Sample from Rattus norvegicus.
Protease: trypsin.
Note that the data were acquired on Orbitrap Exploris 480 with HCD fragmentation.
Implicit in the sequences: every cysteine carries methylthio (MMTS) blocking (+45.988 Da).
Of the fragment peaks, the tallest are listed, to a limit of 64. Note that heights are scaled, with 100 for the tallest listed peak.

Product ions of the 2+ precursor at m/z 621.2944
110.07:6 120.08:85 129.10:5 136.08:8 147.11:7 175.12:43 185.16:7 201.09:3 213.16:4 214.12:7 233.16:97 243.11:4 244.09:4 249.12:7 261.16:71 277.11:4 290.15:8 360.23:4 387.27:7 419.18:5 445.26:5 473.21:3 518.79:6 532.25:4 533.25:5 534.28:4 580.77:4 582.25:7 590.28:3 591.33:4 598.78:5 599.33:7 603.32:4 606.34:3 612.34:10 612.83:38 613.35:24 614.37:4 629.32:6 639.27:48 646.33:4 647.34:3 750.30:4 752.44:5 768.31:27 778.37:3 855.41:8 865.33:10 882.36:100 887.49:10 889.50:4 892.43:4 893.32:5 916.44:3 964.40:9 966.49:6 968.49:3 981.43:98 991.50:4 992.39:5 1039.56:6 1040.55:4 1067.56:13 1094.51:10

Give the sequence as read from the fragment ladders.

Precursor neutral mass is 1240.574 Da (m/z 621.2944, charge state 2+).

Stepping through the y ions from the C-terminus, beginning from water plus a proton (19.018):
y1 175.12: +156.10 = R
y2 290.15: +115.03 = D
y4 582.25: +292.10 = a gap (could be E + Y, in either order)
y5 639.27: +57.02 = G
y6 768.31: +129.04 = E
y7 882.36: +114.05 = N
y8 981.43: +99.07 = V
y9 1094.51: +113.08 = L/I
Beyond the last y ion, up to the whole peptide (MH+): 147.07 = F

b fragments, read from the N-terminus, starting with one proton (1.007):
b2 261.16: +260.15 = a gap (could be F + L/I, in either order)
b3 360.23: +99.07 = V

These steps get as far as FLVNEG<292.10>DR, leaving the gaps open. I and L are not distinguished.

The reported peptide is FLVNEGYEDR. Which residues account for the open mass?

292.10: YE, 292.106 by calculation
Whole peptide: calculated 1240.572 Da, measured 1240.574.

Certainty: 0.99
Interpreted peaks: 120.08: immonium F, 136.08: immonium Y, 175.12: y1, 185.16: internal-LV-CO, 213.16: internal-LV, 214.12: internal-VN, 233.16: a2, 244.09: internal-NE, 261.16: b2, 290.15: y2, 360.23: b3, 582.25: y4, 639.27: y5, 750.30: y6-H2O, 768.31: y6, 865.33: y7-NH3, 882.36: y7, 964.40: y8-NH3, 981.43: y8, 1094.51: y9